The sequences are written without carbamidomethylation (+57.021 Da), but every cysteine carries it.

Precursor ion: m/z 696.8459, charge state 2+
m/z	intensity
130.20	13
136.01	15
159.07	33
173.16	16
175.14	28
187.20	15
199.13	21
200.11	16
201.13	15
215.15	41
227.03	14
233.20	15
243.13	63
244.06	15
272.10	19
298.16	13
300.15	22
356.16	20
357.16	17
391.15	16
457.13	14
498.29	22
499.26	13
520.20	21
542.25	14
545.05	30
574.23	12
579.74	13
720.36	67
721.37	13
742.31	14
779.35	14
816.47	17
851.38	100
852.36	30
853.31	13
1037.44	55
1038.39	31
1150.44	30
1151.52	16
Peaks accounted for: y7 at 851.38; y6 at 720.36; b2 at 243.13; y8 at 1037.44; a2 at 215.15; immonium W at 159.07; y8 iso1 at 1038.39; y7 iso1 at 852.36; y9 at 1150.44; y1 at 175.14; y4 at 520.20; b3 at 356.16; y9 iso1 at 1151.52; y3 at 391.15; b4 at 542.25; b6-H2O at 742.31; y6 iso1 at 721.37
Shortlist:
1) LELWMSLESER	very high
Theoretical neutral mass: 1391.6755 Da; Cleavages seen: 7 of 10; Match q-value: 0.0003; From protein: Peptidase M16-like (Tery_2773, Q110W8); Location: 233-243; Residues the ladder does not order: L1-E2, S6-L7, S9-E10

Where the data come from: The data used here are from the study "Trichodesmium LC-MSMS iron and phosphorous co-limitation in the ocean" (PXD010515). The specimen is from Trichodesmium erythraeum IMS101. Protease: trypsin. Recorded on Orbitrap Fusion. Low-resolution MS/MS; allow 0.5 m/z on fragment masses.